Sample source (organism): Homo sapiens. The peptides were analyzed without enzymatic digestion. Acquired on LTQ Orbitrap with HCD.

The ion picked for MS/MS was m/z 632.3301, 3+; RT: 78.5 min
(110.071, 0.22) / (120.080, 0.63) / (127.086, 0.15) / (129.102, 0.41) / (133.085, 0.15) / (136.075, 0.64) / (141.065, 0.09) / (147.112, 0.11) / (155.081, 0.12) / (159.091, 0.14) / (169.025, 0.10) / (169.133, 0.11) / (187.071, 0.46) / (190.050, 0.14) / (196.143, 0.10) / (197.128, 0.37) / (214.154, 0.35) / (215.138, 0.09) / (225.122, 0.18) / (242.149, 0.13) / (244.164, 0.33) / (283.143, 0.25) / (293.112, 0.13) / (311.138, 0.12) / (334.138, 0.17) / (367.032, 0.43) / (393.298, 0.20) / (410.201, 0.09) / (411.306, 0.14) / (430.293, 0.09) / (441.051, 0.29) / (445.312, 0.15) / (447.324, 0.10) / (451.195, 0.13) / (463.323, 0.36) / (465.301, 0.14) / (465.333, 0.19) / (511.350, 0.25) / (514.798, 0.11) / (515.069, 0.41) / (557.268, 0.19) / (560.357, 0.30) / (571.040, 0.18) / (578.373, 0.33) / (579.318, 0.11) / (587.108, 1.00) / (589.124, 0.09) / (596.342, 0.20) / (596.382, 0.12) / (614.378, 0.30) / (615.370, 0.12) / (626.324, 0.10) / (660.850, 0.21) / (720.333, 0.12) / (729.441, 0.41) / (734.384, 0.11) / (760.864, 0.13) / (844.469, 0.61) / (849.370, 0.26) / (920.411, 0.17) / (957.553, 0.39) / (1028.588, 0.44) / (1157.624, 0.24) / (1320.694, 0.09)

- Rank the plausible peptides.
  QLGEFYEALDCLRIPK
Confidence: 99%
Next best: none found

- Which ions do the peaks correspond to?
  136.075 imm Y
120.080 imm F
844.469 y7
187.071 int. GE
1028.588 y9
729.441 y6
129.102 y1-H2O
957.553 y8
214.154 a2
244.164 y2
849.370 b7-H2O
283.143 int. FY-CO
1157.624 y10
660.850 y11++
557.268 b5-H2O
225.122 b2-NH3
334.138 int. GEF
920.411 b8-H2O
293.112 int. YE
760.864 b13-H2O++
242.149 b2
311.138 int. FY
720.333 b6-H2O
514.798 y9++
734.384 y12++
579.318 y10++
147.112 y1
626.324 precursor-H2O+++
1320.694 y11
410.201 b4-H2O

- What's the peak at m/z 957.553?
  m/z 957.553 = y8; the last 8 residues (LDCLRIPK), charge 1+.

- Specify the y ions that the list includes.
  y1, y2, y6, y7, y8, y9, y10, y11 and y12.

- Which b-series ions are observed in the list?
  b2.

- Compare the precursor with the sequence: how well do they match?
  The error is +1.4 ppm, given a calculated m/z of 632.3292.